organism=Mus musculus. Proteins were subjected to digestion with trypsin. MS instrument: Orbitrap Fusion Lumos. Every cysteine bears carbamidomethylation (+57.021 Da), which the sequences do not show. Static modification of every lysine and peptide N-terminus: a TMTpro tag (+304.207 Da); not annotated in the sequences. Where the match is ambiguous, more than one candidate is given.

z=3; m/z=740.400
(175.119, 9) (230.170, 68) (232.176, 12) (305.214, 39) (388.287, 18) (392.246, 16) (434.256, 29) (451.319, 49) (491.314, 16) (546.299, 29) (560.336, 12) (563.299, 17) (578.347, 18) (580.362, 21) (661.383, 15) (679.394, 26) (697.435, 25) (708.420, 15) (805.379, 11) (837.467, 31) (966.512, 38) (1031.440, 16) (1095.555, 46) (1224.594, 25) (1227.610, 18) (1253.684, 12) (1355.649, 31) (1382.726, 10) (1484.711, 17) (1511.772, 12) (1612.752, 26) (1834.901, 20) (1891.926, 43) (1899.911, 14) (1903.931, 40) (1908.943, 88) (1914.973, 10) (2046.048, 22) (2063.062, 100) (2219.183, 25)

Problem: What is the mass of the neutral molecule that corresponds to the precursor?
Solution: 2218.178 Da, calculated as (m/z − 1.00728) × 3.

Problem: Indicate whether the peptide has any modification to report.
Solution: No, nothing to report.

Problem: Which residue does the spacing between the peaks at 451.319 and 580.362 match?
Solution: Gap of 129.043 observed, consistent with residue mass 129.043 for glutamate (E).

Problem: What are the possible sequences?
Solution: EEKEEEEQEK
P(correct): 99%

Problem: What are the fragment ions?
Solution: 451.319 = y1; 1095.555 = y6; 305.214 = tag ion; 966.512 = y5; 837.467 = y4; 434.256 = b1; 1224.594 = y7; 2219.183 = p; 580.362 = y2; 563.299 = b2; 708.420 = y3; 1253.684 = b5; 1511.772 = b7; 1382.726 = b6